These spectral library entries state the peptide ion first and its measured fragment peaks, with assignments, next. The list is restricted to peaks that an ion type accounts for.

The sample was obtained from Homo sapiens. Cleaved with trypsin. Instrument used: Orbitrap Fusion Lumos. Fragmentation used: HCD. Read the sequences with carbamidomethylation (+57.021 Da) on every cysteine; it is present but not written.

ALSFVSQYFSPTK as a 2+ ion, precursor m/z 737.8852
129.103 3 y1-H2O+
130.087 2 y1-NH3+
136.076 4 Y immonium
147.113 6 y1+
157.134 48 a2+
171.114 4 int. PT-CO
173.129 4 int. LS-CO
183.114 3 int. LS-H2O
185.129 27 b2+
187.109 2 int. VS
199.109 4 int. PT
201.125 6 int. LS
207.114 23 int. SF-CO
216.099 5 int. SQ
219.150 6 int. FV-CO
235.109 19 int. SF
247.145 3 int. FV
248.162 5 y2+
254.151 22 b3-H2O+
272.163 20 b3+
316.167 4 int. SFV-H2O
327.205 5 y3-H2O+
334.179 11 int. SFV
345.216 38 y3+
379.163 5 int. SQY
391.237 5 a4+
398.174 2 int. YFS
401.221 16 b4-H2O+
414.238 5 y4-H2O+
419.232 5 b4+
432.249 37 y4+
490.306 4 a5+
500.290 2 b5-H2O+
518.300 3 b5+
526.235 2 int. SQYF
561.307 2 y5-H2O+
579.318 18 y5+
742.382 24 y6+
852.423 2 y7-H2O+
853.419 7 y7-NH3+
870.442 14 y7+
896.454 2 b8+
939.463 5 y8-H2O+
957.474 100 y8+
1038.532 4 y9-H2O+
1039.520 3 y9-NH3+
1056.542 49 y9+
1203.610 21 y10+
1272.625 4 y11-H2O+
1290.645 44 y11+
Probability: 99%

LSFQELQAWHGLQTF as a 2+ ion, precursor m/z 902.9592
159.092 25 W immonium
166.087 38 y1+
173.129 34 a2+
201.124 42 b2+
267.135 44 y2+
330.183 40 b3-H2O+
363.168 30 int. SFQ
371.194 30 int. QEL
377.183 25 y3-H2O+
395.187 26 y3+
405.179 40 int. FQE
436.233 24 int. HGLQ
476.255 19 b4+
492.211 25 int. SFQE
535.258 21 y9-H2O++
565.292 24 y5+
587.286 28 b5-H2O+
605.297 42 b5+
684.346 18 y6-H2O+
702.360 100 y6+
888.435 49 y7+
917.474 22 b8+
959.478 55 y8+
1087.532 25 y9+
1200.619 54 y10+
1297.631 17 b11+
1312.647 19 y11-NH3+
1329.663 53 y11+
1440.689 24 y12-NH3+
1457.720 18 y12+
Probability: 99%